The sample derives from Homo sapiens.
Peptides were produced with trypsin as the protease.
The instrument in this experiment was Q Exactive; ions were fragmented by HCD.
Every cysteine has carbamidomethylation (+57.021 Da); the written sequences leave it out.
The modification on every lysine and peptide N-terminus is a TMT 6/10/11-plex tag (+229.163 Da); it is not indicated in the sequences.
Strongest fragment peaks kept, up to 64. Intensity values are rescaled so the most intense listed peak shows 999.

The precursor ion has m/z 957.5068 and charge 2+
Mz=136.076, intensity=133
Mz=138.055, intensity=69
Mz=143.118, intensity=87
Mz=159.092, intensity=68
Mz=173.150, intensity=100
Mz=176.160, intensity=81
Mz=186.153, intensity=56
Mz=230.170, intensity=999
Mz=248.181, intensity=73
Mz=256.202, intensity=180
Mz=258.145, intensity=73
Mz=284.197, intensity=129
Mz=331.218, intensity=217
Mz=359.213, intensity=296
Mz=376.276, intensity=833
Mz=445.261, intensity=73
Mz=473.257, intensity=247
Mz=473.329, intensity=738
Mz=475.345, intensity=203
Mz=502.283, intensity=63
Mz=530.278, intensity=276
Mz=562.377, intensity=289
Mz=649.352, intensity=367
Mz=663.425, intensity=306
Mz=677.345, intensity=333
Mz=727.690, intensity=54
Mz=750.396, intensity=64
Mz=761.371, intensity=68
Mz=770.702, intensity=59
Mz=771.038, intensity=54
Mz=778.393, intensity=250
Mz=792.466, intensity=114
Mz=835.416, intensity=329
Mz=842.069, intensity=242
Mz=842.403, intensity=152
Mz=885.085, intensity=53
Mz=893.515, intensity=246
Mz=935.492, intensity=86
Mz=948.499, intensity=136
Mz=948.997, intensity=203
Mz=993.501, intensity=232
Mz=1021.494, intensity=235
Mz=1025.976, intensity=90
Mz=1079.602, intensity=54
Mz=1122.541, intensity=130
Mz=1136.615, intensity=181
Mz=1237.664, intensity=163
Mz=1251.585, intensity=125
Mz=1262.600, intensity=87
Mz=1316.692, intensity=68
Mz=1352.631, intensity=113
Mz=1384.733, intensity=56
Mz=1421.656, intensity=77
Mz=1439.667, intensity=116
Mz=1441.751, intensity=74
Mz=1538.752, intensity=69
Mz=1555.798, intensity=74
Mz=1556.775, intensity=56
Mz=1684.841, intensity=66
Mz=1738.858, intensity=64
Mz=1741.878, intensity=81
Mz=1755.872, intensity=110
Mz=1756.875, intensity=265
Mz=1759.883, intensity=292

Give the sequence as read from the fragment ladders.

Given a precursor m/z of 957.5068 and a charge of 2+, the neutral mass equals 1912.999 Da.

Reading from the C-terminal end, the y series starts at water plus a proton (19.018):
y1 376.276: +357.258 = K(+229.16)
y2 475.345: +99.069 = V
y3 562.377: +87.032 = S
y4 663.425: +101.048 = T
y5 792.466: +129.041 = E
y6 893.515: +101.049 = T
y7 1079.602: +186.087 = W
y8 1136.615: +57.013 = G
y9 1237.664: +101.049 = T
y10 1384.733: +147.069 = F
y11 1441.751: +57.018 = G
y12 1555.798: +114.047 = N
Subtract the last y ion from the whole peptide (MH+): 358.21 = E with the terminal +229.16

b ions: N-terminus first, starting mass one proton (1.007):
b1 359.213: +358.206 = E with the terminal +229.16
b2 473.257: +114.044 = N
b3 530.278: +57.021 = G
b4 677.345: +147.067 = F
b5 778.393: +101.048 = T
b6 835.416: +57.023 = G
b7 1021.494: +186.078 = W
b8 1122.541: +101.047 = T
b9 1251.585: +129.044 = E
b10 1352.631: +101.046 = T
b11 1439.667: +87.036 = S
What remains between the final b ion and the whole peptide (MH+, less water)? 456.33 = a gap consistent with K(+229.16) + V

The peptide matched here is ENGFTGWTETSVK; its mass is calculated as 1912.994 Da.

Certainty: confident, 99%
Fragment annotation:
* 159.092 = imm W
* 230.170 = whole tag
* 331.218 = a1
* 359.213 = b1
* 376.276 = y1
* 445.261 = a2
* 473.257 = b2
* 475.345 = y2
* 502.283 = a3
* 530.278 = b3
* 562.377 = y3
* 649.352 = a4
* 663.425 = y4
* 677.345 = b4
* 750.396 = a5
* 761.371 = b5-17
* 778.393 = b5
* 792.466 = y5
* 835.416 = b6
* 893.515 = y6
* 948.499 = parent-18^2
* 948.997 = parent-17^2
* 993.501 = a7
* 1021.494 = b7
* 1079.602 = y7
* 1122.541 = b8
* 1136.615 = y8
* 1237.664 = y9
* 1251.585 = b9
* 1352.631 = b10
* 1384.733 = y10
* 1421.656 = b11-18
* 1439.667 = b11
* 1441.751 = y11
* 1555.798 = y12